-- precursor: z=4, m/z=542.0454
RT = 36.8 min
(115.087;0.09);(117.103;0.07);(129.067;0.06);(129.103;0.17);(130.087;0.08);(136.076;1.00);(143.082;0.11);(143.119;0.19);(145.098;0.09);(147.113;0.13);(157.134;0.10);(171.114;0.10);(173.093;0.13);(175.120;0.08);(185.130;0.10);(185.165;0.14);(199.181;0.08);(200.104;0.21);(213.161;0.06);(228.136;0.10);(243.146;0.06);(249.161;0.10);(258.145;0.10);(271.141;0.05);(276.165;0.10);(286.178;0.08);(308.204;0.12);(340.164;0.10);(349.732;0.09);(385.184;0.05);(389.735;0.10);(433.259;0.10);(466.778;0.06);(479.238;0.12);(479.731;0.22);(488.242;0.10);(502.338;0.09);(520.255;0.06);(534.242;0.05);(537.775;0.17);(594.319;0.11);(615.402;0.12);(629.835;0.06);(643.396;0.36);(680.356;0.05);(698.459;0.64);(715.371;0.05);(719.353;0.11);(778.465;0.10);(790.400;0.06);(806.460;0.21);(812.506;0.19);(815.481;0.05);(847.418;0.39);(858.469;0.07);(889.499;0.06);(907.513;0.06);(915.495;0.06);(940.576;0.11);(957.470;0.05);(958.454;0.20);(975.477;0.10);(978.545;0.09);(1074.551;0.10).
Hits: {"YLRPLYTALVQGAGKEEEK": "very strong"}
Modifications: none
Bonds covered: 12 of 18
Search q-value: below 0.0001
Neutral mass: 2164.152 Da
Residues whose order the peaks leave open: Y1-R3, P4-L5, G14-K15
Assignments: y1 147.11, y4 534.24, y6 719.35, y7 790.40, y8 847.42, y9 975.48, y9^2 488.24, y10 1074.55, y10^2 537.78, y11^2 594.32, y12^2 629.84, y13^2 680.36, b3 433.26, b5 643.40, b6 806.46, b7 907.51, b8 978.55, y1-18 129.10, y1-17 130.09, y2-18 258.15, y9-18 957.47, y9-17 958.45, y9-18^2 479.24, y9-17^2 479.73, b7-18 889.50, a2 249.16, a5 615.40, a6 778.47, int GA 129.07, int TA-28 145.10, int AL-28 157.13, int TA 173.09, int AL 185.13, int LV-28 185.17, int LV 213.16, int VQ 228.14, int TAL 286.18, imm. Y 136.08

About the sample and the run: Peptides were generated by digestion with trypsin. The spectra were recorded with HCD fragmentation.